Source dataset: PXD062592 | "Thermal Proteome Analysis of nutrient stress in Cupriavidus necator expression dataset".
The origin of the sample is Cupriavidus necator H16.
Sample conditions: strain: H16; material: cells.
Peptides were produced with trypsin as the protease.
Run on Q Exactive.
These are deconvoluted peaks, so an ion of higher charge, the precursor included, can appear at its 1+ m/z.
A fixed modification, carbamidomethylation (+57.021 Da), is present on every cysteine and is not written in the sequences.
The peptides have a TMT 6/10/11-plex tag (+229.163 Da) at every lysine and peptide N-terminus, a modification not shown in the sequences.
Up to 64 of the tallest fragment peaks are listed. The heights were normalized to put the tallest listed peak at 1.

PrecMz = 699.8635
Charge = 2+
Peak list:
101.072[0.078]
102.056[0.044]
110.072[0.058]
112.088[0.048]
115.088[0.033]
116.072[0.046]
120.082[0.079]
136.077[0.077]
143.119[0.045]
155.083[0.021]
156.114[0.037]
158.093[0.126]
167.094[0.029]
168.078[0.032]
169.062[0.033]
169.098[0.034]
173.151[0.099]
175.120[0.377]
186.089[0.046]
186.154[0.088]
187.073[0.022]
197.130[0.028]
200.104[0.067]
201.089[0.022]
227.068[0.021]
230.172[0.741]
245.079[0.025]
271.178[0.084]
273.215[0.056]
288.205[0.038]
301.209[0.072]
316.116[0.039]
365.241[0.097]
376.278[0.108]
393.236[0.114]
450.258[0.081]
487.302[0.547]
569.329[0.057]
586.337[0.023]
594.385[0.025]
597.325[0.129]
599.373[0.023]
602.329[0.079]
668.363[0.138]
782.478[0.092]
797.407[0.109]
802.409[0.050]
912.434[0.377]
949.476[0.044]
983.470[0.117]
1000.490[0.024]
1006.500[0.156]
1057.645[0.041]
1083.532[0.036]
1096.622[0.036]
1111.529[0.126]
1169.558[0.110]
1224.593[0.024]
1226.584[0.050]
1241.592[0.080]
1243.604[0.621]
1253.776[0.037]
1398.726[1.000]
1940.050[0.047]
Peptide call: YGFAEDAQIR - 99%
Mods: only the fixed ones; Theoretical neutral mass: 1397.7142 Da; Mass error: -1.3 ppm; Bonds covered: 9 of 9; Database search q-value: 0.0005; Observed mass: 1397.712 Da
Peak identities:
101.072: imm. Q
102.056: imm. E
112.088: imm. R-NH3
120.082: imm. F
136.077: imm. Y
158.093: y1-NH3
175.120: y1
187.073: int. DA
200.104: int. AQ
201.089: int. AE
227.068: int. ED-H2O
230.172: tag ion
245.079: int. ED
271.178: y2-NH3
288.205: y2
316.116: int. AED
365.241: a1
393.236: b1
450.258: b2
487.302: y4
569.329: a3
597.325: b3
602.329: y5
668.363: b4
797.407: b5
802.409: y7
912.434: b6
949.476: y8
983.470: b7
1006.500: y9
1083.532: a8
1111.529: b8
1398.726: p